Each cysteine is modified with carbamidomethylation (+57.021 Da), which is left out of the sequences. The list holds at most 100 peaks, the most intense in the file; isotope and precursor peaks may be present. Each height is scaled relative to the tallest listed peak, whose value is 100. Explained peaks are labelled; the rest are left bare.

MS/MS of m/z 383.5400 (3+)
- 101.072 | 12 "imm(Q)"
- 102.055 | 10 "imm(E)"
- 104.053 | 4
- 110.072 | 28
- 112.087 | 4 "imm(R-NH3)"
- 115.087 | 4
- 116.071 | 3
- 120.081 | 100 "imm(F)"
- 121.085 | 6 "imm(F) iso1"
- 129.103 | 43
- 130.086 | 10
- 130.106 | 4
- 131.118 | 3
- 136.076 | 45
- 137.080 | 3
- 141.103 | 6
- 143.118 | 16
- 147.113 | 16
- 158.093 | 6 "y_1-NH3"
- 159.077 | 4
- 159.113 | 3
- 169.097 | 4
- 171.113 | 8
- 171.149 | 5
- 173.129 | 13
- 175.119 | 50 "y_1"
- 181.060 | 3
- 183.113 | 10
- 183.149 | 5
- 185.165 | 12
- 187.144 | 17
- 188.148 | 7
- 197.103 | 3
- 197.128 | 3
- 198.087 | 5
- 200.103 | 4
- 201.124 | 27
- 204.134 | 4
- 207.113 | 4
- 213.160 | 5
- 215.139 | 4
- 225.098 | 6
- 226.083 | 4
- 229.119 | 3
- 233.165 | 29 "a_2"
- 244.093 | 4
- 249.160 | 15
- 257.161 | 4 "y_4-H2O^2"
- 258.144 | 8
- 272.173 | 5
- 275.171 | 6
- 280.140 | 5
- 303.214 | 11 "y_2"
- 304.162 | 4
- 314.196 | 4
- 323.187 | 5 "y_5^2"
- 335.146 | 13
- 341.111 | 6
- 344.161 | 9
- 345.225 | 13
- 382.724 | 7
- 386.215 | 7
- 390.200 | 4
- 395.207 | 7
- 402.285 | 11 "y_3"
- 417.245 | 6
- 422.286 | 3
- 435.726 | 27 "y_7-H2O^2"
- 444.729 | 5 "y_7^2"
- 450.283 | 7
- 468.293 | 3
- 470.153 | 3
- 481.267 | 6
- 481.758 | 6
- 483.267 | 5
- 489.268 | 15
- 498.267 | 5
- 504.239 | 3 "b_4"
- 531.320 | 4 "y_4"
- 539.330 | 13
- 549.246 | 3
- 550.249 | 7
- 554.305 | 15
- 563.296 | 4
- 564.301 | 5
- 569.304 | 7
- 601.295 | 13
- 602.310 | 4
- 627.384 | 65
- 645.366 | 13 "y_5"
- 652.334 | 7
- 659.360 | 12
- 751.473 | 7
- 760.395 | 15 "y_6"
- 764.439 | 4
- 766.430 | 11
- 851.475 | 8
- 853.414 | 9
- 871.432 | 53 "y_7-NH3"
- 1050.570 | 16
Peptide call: FIQDNEVKR (firm)
Modifications: none; Molecular formula: C50H81N15O16; Theoretical neutral mass: 1147.5986 Da; Explained intensity: 33%; Backbone bonds with an ion: 7 of 8; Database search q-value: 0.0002; Protein's organism: Trypanosoma brucei; Neutral mass: 1147.598 Da; Stretches of unproven order: F1-I2

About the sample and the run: Sample: Trypanosoma brucei. Experimental condition: material: cells; time: bloodstream form. Digested with trypsin. Run on Q Exactive. Processing: isotope clusters collapsed and converted to charge 1; other peaks left as measured.